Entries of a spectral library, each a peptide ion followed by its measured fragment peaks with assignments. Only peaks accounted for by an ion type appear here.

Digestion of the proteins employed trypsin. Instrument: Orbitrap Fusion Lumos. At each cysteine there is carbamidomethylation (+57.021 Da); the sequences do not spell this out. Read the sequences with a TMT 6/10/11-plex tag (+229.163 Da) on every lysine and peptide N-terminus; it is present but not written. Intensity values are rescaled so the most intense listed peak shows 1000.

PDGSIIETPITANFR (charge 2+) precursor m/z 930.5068
(158.092 110)(y(1)-17) (175.118 200)(y(1)) (230.169 920)(whole tag) (294.180 126)(int TPI-18)
(305.160 129)(y(2)-17) (312.191 106)(int TPI) (322.185 102)(y(2)) (419.203 122)(y(3)-17)
(442.249 876)(b(2)) (499.268 116)(b(3)) (507.265 109)(y(4)) (558.307 241)(a(4))
(586.303 272)(b(4)) (591.289 91)(y(5)-17) (671.392 304)(a(5)) (681.379 99)(y(12)(2+))
(699.387 645)(b(5)) (812.471 342)(b(6)) (818.450 351)(y(7)) (919.499 262)(y(8))
(921.502 233)(prec-18(2+)) (941.512 478)(b(7)) (1024.552 113)(b(8)-18) (1042.561 386)(b(8))
(1048.542 132)(y(9)) (1361.738 192)(y(12)) (1418.763 1000)(y(13)) (1533.791 117)(y(14))
Reliability: 99%

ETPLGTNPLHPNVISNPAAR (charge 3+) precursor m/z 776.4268
(110.071 414)(imm. H) (158.092 33)(y(1)-17) (175.118 144)(y(1)) (212.102 201)(int NP)
(230.170 349)(whole tag) (240.134 53)(int PAA) (273.119 47)(int GTN) (311.171 162)(int PNV)
(359.212 174)(b(1)) (397.220 54)(y(4)-17) (414.245 129)(y(4)) (460.260 282)(b(2))
(462.752 47)(y(9)-17(2+)) (483.255 40)(int PLGTN) (511.261 56)(y(5)-17) (528.286 46)(y(5))
(557.312 48)(b(3)) (615.321 114)(y(6)) (645.359 34)(b(10)(2+)) (670.396 214)(b(4))
(699.421 32)(a(5)) (727.417 201)(b(5)) (800.474 39)(a(6)) (810.454 258)(b(6)-18)
(827.472 95)(y(8)) (828.468 201)(b(6)) (914.517 69)(a(7)) (924.492 118)(b(7)-18)
(941.513 113)(y(9)) (942.509 680)(b(7)) (1021.542 89)(b(8)-18) (1038.568 1000)(y(10))
(1124.654 70)(a(9)) (1152.646 185)(b(9)) (1157.613 44)(y(11)-18) (1158.600 41)(y(11)-17)
(1175.625 187)(y(11)) (1288.712 35)(y(12))
Reliability: 99%

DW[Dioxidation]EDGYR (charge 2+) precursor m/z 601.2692
(136.075 307)(imm. Y) (158.092 186)(y(1)-17) (175.118 517)(y(1)) (230.170 705)(whole tag)
(321.155 116)(y(2)-17) (345.197 147)(b(1)) (395.203 1000)(y(3)) (510.231 65)(y(4))
(535.271 82)(a(2)) (563.265 149)(b(2)) (592.263 60)(prec-18(2+)) (664.314 118)(a(3))
(692.308 131)(b(3)) (807.335 619)(b(4)) (840.315 221)(y(6)-17) (857.341 207)(y(6))
(864.355 455)(b(5))
Reliability: 90%

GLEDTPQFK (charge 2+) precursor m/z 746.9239
(120.081 28)(imm. F) (226.118 64)(int PQ) (230.170 650)(whole tag) (259.197 35)(a(1))
(287.191 139)(b(1)) (372.280 153)(a(2)) (373.186 38)(int PQF) (376.275 237)(y(1))
(400.275 174)(b(2)) (501.323 78)(a(3)) (523.343 266)(y(2)) (529.318 165)(b(3))
(626.333 22)(b(4)-18) (634.377 39)(y(3)-17) (644.345 1000)(b(4)) (651.404 72)(y(3))
(727.380 35)(b(5)-18) (824.432 22)(b(6)-18) (849.503 310)(y(5)) (942.509 75)(a(7))
(964.529 105)(y(6)) (970.503 103)(b(7)) (1075.559 22)(y(7)-18) (1089.578 37)(a(8))
(1093.573 76)(y(7)) (1117.573 47)(b(8)) (1206.654 42)(y(8))
Reliability: 99%